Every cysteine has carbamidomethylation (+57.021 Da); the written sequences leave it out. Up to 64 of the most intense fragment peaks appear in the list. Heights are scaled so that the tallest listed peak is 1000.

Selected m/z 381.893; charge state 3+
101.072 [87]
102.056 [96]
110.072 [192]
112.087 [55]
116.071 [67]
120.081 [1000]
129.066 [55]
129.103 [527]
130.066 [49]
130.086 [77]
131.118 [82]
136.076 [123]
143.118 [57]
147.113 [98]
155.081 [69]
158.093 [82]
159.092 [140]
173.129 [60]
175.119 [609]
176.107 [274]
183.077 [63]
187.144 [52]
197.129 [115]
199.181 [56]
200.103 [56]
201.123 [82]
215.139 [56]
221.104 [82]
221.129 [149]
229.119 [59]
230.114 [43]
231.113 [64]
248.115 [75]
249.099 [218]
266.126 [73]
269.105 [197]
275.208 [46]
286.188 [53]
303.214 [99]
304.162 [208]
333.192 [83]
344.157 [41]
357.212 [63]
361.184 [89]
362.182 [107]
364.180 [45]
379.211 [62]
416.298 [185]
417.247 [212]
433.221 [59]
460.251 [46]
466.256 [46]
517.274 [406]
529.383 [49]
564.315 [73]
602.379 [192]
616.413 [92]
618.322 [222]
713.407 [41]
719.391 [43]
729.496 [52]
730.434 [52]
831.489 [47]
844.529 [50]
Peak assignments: [(175.119, "y1 +R"), (303.214, "y2 +K"), (416.298, "y3 +L"), (602.379, "y4 +W"), (730.434, "y5 +Q"), (831.489, "y6 +T"), (158.093, "y1-NH3"), (286.188, "y2-NH3"), (713.407, "y5-NH3"), (357.212, "y5-NH3++"), (101.072, "imm. Q"), (112.087, "imm. R-NH3"), (159.092, "imm. W")]
Match: LQATQWLKR
Certainty: secure, 99%
Other possibilities: none close
Elemental formula: C52H86N16O13
Calculated mass: 1142.6560 Da
Protein's organism: Neurospora crassa

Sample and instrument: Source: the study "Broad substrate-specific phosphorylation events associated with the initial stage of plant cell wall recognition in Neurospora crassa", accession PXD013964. The sample comes from Neurospora crassa. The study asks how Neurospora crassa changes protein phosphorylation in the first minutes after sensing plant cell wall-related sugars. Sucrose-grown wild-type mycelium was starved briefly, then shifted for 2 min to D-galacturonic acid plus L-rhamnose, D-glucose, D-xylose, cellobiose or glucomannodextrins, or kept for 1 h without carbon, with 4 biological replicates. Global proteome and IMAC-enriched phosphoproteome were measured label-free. Sample details: strain: FGSC 2489; genotype: wild type; medium: Vogel's salts, pre-grown on 2% sucrose; treatment: D-galacturonic acid + L-rhamnose; dose: 1 mM each; time: 2 minute. The digesting enzyme was trypsin. Tandem mass spectra were obtained on Q Exactive.